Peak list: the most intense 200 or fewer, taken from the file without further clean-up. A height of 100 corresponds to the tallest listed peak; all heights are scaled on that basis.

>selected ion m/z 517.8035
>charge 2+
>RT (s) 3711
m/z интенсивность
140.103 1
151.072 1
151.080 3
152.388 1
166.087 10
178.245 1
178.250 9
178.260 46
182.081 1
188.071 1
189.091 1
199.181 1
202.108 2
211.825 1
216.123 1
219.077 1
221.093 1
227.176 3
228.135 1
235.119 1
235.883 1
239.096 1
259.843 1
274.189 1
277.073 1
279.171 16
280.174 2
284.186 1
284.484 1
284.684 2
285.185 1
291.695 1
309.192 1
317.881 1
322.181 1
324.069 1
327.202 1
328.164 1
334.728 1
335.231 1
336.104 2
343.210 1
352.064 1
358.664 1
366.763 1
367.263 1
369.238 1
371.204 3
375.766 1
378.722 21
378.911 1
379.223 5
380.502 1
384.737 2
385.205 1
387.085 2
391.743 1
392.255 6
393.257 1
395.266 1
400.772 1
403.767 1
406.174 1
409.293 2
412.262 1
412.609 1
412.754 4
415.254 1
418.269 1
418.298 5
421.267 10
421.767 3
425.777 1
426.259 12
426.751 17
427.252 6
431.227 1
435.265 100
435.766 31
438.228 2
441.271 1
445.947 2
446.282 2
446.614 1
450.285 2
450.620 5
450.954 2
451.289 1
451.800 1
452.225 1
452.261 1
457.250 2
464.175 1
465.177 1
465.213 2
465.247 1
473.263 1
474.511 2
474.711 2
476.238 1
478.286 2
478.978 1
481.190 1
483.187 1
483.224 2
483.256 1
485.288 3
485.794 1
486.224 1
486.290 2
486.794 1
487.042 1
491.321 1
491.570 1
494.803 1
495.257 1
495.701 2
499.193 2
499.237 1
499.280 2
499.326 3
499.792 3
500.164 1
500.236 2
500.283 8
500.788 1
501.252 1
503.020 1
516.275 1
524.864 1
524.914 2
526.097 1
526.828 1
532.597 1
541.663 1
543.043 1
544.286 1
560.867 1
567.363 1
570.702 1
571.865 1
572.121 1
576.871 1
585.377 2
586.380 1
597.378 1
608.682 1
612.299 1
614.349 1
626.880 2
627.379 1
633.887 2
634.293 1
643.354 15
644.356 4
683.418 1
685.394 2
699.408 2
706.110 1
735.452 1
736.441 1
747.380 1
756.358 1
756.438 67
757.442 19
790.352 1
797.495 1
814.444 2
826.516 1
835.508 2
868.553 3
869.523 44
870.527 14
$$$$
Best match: RSVNSVLLF (prob. 99%)
Mods: none; Calculated monoisotopic mass: 1033.5920 Da; Precursor error: +0.4 ppm; Bonds covered: 6 of 8; Species: Homo sapiens; Measured neutral mass: 1033.592 Da; Order not shown by the fragments: R1-V3
Matched peaks:
m/z 166.087: y1
m/z 199.181: int(LL-CO)
m/z 227.176: int(LL)
m/z 279.171: y2
m/z 280.174: y2+i
m/z 322.181: b6^2
m/z 343.210: b3
m/z 378.722: b7^2
m/z 379.223: b7^2+i
m/z 392.255: y3
m/z 393.257: y3+i
m/z 426.259: b8-H2O^2
m/z 426.751: b8-NH3^2
m/z 427.252: b8-NH3^2+i
m/z 435.265: b8^2
m/z 435.766: b8^2+i
m/z 457.250: b4
m/z 491.321: y4
m/z 544.286: b5
m/z 643.354: b6
m/z 644.356: b6+i
m/z 756.438: b7
m/z 757.442: b7+i
m/z 869.523: b8
m/z 870.527: b8+i

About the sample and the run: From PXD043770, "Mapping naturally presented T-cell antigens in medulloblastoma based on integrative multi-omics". Taxon: Homo sapiens. Conditions of this sample: material: brain tumor tissue; clinical group: medulloblastoma; extract: HLA class I immunoprecipitation (W6/32). Digestion enzyme: none used. Run on Orbitrap Fusion Lumos, fragmented with CID.